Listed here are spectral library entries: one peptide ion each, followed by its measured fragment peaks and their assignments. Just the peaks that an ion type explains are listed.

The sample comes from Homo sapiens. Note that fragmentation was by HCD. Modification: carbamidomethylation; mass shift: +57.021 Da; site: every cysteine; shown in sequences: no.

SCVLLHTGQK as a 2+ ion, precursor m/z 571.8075
101.07=8.7 (Q immonium)|110.07=30.7 (H immonium)|129.10=36.2 (y1-18)|130.09=14.6 (y1-17)|
133.04=8.3 (C(cam) immonium)|147.11=23.2 (y1)|220.08=19.5 (a2)|248.07=100.0 (b2)|
258.15=7.6 (y2-17)|332.19=12.9 (y3)|347.14=44.4 (b3)|352.20=4.2 (internal LHT)|
364.24=5.5 (internal LLH)|433.24=30.8 (y4)|442.21=3.7 (b4-18)|448.27=5.3 (y8^2+)|
460.23=12.0 (b4)|528.29=5.8 (y9^2+)|528.79=6.3 (y9^2+ isotope)|552.29=10.5 (y5-18)|
562.80=3.4 (precursor-18^2+)|665.38=5.2 (y6-18)|683.39=43.4 (y6)|779.45=4.2 (y7-17)|
796.47=54.2 (y7)|877.53=4.9 (y8-18)|878.51=4.0 (y8-17)|895.54=36.3 (y8)
Confidence: secure, 99%